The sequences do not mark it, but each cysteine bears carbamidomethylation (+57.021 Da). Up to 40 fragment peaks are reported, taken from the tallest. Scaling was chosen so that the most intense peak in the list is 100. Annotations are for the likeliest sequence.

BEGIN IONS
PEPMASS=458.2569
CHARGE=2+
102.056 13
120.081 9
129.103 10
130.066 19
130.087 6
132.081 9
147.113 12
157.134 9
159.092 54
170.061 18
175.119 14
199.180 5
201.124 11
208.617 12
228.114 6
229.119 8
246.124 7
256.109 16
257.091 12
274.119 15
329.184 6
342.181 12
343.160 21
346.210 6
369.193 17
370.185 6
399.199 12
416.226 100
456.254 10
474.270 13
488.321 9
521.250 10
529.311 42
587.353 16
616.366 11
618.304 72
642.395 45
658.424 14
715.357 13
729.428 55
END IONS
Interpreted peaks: 175.119 y1 +R, 416.226 y4 +PGS, 208.617 y4 2+, 529.311 y5 +L, 642.395 y6 +I, 729.428 y7 +S, 274.119 b2 +WS, 399.199 y4-NH3, 256.109 b2-H2O, 369.193 b3-H2O, 246.124 a2, 201.124 int SI, 159.092 imm. W
Candidates, best first:
#1 WSILPGSR: high
Molecular formula: C42H66N12O11 | Calculated mass: 914.4974 Da | Mass error: +2.0 ppm | Matched intensity: 53% | Cleavages seen: 5 of 7 | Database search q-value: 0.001 | Source protein: Methyltransferase domain-containing protein (SMACR_09004, A0A8S8ZZT5) | Location: 47-54 | Residues the ladder does not order: P5-S7

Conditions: The sample analysed here came from Sordaria macrospora. Conditions of this sample: material: mycelium; medium: Sordaria Westergaard's medium with 50 nM biotin and 40 mg/L arginine; time: 4 days growth; treatment: biotin boost 10 µM, 30 min; extract: biotin affinity purification (Strep-Tactin). The digestion used trypsin. Analysis was carried out on Q Exactive HF. Peaks come from MaxQuant's processed lists, in which most multiply charged fragments are given as 1+.